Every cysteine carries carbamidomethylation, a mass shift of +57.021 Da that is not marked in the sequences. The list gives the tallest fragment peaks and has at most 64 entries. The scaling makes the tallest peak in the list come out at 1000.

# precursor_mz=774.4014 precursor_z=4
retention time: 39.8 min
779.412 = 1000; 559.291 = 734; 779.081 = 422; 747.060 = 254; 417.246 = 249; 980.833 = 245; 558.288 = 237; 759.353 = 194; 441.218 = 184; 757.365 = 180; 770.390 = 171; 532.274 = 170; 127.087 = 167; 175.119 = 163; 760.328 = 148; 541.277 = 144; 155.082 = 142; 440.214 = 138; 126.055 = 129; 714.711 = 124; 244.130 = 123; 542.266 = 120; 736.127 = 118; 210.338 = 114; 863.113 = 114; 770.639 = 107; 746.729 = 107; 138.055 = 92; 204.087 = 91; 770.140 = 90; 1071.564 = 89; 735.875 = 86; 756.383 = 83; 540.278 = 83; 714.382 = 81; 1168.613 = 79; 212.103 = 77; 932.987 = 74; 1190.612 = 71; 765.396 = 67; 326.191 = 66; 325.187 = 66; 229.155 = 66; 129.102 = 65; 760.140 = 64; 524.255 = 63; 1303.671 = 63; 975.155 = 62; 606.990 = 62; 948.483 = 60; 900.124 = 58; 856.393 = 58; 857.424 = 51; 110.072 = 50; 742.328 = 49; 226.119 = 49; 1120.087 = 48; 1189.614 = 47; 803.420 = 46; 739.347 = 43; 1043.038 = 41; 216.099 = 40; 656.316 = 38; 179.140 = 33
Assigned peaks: 779.412 -> y22(3+) 13C, 779.081 -> y22(3+), 747.060 -> y21(3+) 13C, 759.353 -> b8, 127.087 -> a2, 175.119 -> y1, 155.082 -> b2, 714.711 -> y20(3+) 13C, 746.729 -> y21(3+), 735.875 -> b15-H2O(2+), 714.382 -> y20(3+), 606.990 -> y17(3+), 857.424 -> b17(2+), 110.072 -> imm H, 742.328 -> b8-NH3, 803.420 -> y15(2+)
Top hit: GPPQQGGHPPPPQGRPQGPPQQGGHPRPPR via the M+1 peak
Est. probability: 45%
Also possible: GPPQQGGHPPPPQ(deam)GRPQGPPQQGGHPRPPR, probability 30%; GPPQQGGHPPPPQGRPQGPPQ(deam)QGGHPRPPR, probability 5%; GPPQQGGHPPPPQGRPQGPPQQ(deam)GGHPRPPR, probability 5%; none of these, probability 15%
Precursor neutral mass: 3093.576 Da (M+1 peak)

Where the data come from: The sample was prepared from Homo sapiens. Experimental condition: material: stimulated saliva; extract: LysC and trypsin digest; method: nano-LC C18 reversed phase, Q Exactive HF, top12 DDA HCD. Peptide fragmentation: HCD.